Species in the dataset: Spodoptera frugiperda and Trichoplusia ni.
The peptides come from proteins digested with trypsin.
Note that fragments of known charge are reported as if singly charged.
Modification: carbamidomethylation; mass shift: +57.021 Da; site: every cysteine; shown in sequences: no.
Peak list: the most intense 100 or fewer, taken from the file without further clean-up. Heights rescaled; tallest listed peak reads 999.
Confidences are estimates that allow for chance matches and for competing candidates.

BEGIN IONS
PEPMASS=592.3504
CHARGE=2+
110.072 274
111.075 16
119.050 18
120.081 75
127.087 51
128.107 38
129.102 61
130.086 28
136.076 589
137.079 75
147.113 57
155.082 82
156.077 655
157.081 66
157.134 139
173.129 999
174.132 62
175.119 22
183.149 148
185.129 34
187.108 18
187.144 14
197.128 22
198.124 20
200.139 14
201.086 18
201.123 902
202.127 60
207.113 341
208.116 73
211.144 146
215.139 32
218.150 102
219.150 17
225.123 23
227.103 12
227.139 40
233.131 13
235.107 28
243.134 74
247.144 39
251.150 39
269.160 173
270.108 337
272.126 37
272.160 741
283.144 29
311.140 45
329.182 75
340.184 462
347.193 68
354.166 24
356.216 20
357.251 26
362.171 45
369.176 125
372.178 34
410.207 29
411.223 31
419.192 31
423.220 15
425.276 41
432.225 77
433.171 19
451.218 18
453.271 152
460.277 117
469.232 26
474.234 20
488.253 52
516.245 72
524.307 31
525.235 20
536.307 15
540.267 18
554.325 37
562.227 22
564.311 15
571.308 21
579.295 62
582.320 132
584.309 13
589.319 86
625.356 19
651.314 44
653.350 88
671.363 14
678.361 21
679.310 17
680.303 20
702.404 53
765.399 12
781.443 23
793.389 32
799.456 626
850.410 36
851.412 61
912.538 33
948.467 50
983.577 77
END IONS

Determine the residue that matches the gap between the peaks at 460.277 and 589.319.
Gap: 129.042 | Match: glutamate (E) | Residue mass: 129.043

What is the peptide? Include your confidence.
1. SIAIPLELEAK (confidence 0.99)

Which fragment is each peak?
129.10  y1-H2O
130.09  y1-NH3
147.11  y1
157.13  IA-CO internal
173.13  a2
174.13  a2 isotope
183.15  IP-CO internal
185.13  IA internal
200.14  y2-H2O
201.09  EA internal
201.12  b2
202.13  b2 isotope
211.14  IP internal
215.14  LE-CO internal
218.15  y2
225.12  LE-H2O internal
243.13  LE internal
272.16  b3
329.18  y3-H2O
340.18  PLE internal
347.19  y3
354.17  ELE-H2O internal
356.22  LEL internal
372.18  ELE internal
453.27  IPLE internal
460.28  y4
571.31  y5-H2O
589.32  y5
653.35  PLELEA internal
702.40  y6
781.44  y7-H2O
799.46  y7
912.54  y8
983.58  y9